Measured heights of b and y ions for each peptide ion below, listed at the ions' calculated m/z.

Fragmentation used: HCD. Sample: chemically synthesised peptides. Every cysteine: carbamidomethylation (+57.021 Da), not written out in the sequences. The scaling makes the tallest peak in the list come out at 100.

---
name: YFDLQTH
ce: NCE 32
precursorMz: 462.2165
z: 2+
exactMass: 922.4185
mz: [156.077,257.124,311.139,385.183,426.166,498.267,613.294,760.362]
intensity: [98,100,12,19,13,30,93,50]
annotation: ["y(1)","y(2)","b(2)","y(3)","b(3)","y(4)","y(5)","y(6)"]

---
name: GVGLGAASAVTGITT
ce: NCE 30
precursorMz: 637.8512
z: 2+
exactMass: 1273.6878
mz: [120.066,157.097,214.119,221.113,327.203,384.224,391.219,455.261,492.266,526.298,591.335,613.330,684.367,783.436,820.441,884.484,941.505,1054.589]
intensity: [32,8,24,100,11,5,2,5,7,6,3,6,10,10,3,5,18,7]
annotation: ["y(1)","b(2)","b(3)","y(2)","b(4)","b(5)","y(4)","b(6)","y(5)","b(7)","y(6)","b(8)","b(9)","b(10)","y(9)","b(11)","b(12)","b(13)"]

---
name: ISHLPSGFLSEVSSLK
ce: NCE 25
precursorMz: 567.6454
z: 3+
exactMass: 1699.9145
mz: [147.113,201.123,260.197,338.182,347.229,375.206,420.224,431.748,434.261,451.266,476.766,520.282,533.329,584.803,625.835,635.351,662.372,692.373,749.404,750.906,794.422,839.441,862.488,952.525,1168.600]
intensity: [2,4,2,4,4,11,21,12,13,9,11,5,25,3,2,2,23,10,100,1,2,63,20,10,1]
annotation: ["y(1)","b(2)","y(2)","b(3)","y(3)","y(7)++","b(8)++","y(8)++","y(4)","b(4)","b(9)++","b(10)++","y(5)","b(11)++","y(12)++","b(6)","y(6)","b(7)","y(7)","y(14)++","y(15)++","b(8)","y(8)","b(9)","b(11)"]

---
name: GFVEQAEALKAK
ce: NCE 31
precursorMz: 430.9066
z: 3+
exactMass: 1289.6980
mz: [147.113,205.097,218.150,265.687,304.166,346.245,365.727,429.756,433.208,459.329,494.277,530.366,543.811,659.409,730.446,858.504,987.547]
intensity: [100,85,37,5,14,47,19,26,5,31,43,67,57,57,92,43,9]
annotation: ["y(1)","b(2)","y(2)","y(5)++","b(3)","y(3)","y(7)++","y(8)++","b(4)","y(4)","y(9)++","y(5)","y(10)++","y(6)","y(7)","y(8)","y(9)"]

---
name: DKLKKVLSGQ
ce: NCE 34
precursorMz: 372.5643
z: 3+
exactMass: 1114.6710
mz: [147.076,204.098,244.129,291.130,307.205,356.739,357.213,413.281,456.797,485.308,613.403,712.472,825.556]
intensity: [79,21,100,11,5,32,79,37,16,100,79,26,16]
annotation: ["y(1)","y(2)","b(2)","y(3)","b(5)++","b(6)++","b(3)","b(7)++","b(8)++","b(4)","b(5)","b(6)","b(7)"]

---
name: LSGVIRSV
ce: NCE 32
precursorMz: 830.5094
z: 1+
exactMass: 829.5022
mz: [201.123,258.145,357.213,361.219,470.297,474.303,626.398,630.393,713.430]
intensity: [12,18,100,17,20,10,82,18,25]
annotation: ["b(2)","b(3)","b(4)","y(3)","b(5)","y(4)","b(6)","y(6)","b(7)"]

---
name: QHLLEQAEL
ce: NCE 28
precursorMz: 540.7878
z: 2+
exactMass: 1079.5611
mz: [132.102,261.145,266.125,311.171,332.182,375.201,379.209,410.719,460.240,492.293,621.336,749.394,820.431,949.474]
intensity: [62,19,16,7,8,57,30,45,4,22,42,77,100,49]
annotation: ["y(1)","y(2)","b(2)","b(5)++","y(3)","b(6)++","b(3)","b(7)++","y(4)","b(4)","b(5)","b(6)","b(7)","b(8)"]

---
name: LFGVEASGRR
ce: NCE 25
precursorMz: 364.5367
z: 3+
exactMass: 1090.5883
mz: [175.119,261.160,273.659,338.180,387.714,416.225,475.274,489.759,546.311,675.353]
intensity: [3,3,5,4,4,100,1,65,2,3]
annotation: ["y(1)","b(2)","y(5)++","y(6)++","y(7)++","y(8)++","y(4)","y(9)++","y(5)","y(6)"]

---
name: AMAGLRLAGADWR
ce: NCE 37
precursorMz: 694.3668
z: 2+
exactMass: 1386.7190
mz: [175.119,203.085,274.122,331.143,361.198,600.329,604.284,675.321,788.405,841.471,912.508,1027.535]
intensity: [14,7,2,2,100,4,3,4,5,1,2,51]
annotation: ["y(1)","b(2)","b(3)","b(4)","y(2)","b(6)","y(5)","y(6)","y(7)","b(9)","b(10)","b(11)"]

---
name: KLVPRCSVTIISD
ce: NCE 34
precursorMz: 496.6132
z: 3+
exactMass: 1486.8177
mz: [134.045,221.077,242.186,334.161,341.255,421.239,470.773,521.297,577.839,634.381,677.897,940.540,1041.587,1154.671]
intensity: [56,100,3,3,6,2,7,44,40,6,2,2,8,9]
annotation: ["y(1)","y(2)","b(2)","y(3)","b(3)","b(7)++","b(8)++","b(9)++","b(10)++","b(11)++","b(12)++","b(8)","b(9)","b(10)"]